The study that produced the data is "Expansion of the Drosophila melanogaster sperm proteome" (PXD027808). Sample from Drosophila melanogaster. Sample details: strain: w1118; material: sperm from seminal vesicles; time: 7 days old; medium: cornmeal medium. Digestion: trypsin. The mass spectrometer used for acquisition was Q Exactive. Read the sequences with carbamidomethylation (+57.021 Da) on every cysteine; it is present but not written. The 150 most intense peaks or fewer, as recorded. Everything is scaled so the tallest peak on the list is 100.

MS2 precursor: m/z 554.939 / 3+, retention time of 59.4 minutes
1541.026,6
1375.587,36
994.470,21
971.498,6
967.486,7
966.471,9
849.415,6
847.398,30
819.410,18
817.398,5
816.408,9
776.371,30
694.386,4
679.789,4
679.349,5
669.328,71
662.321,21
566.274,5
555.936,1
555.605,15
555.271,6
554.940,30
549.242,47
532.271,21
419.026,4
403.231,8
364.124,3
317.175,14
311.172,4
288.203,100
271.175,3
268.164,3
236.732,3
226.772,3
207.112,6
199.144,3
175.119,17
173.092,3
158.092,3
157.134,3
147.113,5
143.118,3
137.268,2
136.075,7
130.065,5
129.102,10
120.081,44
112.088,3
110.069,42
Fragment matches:
imm H 110.069
imm R-17 112.088
imm F 120.081
imm Y 136.075
y1-17 158.092
y1 175.119
y2-17 271.175
y2 288.203
y3 403.231
y4 532.271
b4 549.242
precursor^3 554.940
precursor^3 13C 555.271
b9^2 566.274
b5 662.321
y5 669.328
b11-17^2 679.789
b6 776.371
y6 816.408
a7 819.410
b7 847.398
b8 994.470
b11 1375.587
Peptide call: RNYDLNAFHEDLR [99%]
Mods: none
Molecular formula: C72H107N23O23
Calculated mass: 1661.7910 Da
Share of listed intensity explained: 81%
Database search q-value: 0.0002
From protein: Dynein heavy chain at 16F (Dhc16F, Q9VWZ3)
Measured neutral mass: 1661.795 Da